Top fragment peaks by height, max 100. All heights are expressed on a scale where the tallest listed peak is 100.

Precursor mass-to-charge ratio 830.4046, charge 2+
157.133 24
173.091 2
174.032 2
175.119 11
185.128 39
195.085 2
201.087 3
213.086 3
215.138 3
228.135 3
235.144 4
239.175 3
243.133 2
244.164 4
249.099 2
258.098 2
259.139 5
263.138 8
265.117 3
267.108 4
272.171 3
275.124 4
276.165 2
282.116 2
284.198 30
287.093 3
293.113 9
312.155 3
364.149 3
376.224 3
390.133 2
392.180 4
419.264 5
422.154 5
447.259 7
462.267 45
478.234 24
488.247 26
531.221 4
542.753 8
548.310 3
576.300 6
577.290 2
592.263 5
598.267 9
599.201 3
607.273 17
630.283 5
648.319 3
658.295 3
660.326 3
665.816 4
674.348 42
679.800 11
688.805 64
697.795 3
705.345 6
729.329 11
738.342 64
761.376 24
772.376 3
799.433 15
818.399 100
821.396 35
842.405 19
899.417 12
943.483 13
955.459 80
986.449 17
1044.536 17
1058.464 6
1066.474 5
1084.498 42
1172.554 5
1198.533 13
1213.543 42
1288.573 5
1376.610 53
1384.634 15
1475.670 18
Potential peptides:
1. AIVYEEHGSPDSVTR | 99%
Modifications: none
Formula: C71H110N20O26
Monoisotopic mass: 1658.7900 Da
Mass error: +2.8 ppm
Intensity explained: 85%
Observed mass: 1658.795 Da
Order not shown by the fragments: A1-I2, S12-V13
Fragment assignments: 157.133 = a2; 175.119 = y1; 185.128 = b2; 195.085 = HG internal; 213.086 = PD internal; 235.144 = VY-CO internal; 249.099 = EH-H2O internal; 259.139 = y2-NH3; 263.138 = VY internal; 265.117 = YE-CO internal; 267.108 = EH internal; 276.165 = y2; 284.198 = b3; 293.113 = YE internal; 376.224 = IVY internal; 392.180 = VYE internal; 419.264 = a4; 422.154 = YEE internal; 447.259 = b4; 462.267 = y4; 478.234 = y9 2+; 542.753 = y10 2+; 548.310 = a5; 576.300 = b5; 577.290 = y5; 598.267 = y11-H2O 2+; 607.273 = y11 2+; 674.348 = y6; 679.800 = y12-H2O 2+; 688.805 = y12 2+; 705.345 = b6; 729.329 = y13-H2O 2+; 738.342 = y13 2+; 761.376 = y7; 818.399 = y8; 821.396 = precursor-H2O 2+; 842.405 = b7; 899.417 = b8; 955.459 = y9; 986.449 = b9; 1066.474 = y10-H2O; 1084.498 = y10; 1198.533 = b11; 1213.543 = y11; 1376.610 = y12; 1384.634 = b13; 1475.670 = y13

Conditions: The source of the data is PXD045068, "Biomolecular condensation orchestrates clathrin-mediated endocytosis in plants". The analysed material came from Arabidopsis thaliana. Sample details: strain: PSB-D; material: cell suspension culture. Peptides were generated by digestion with trypsin. Spectrometer: Q Exactive.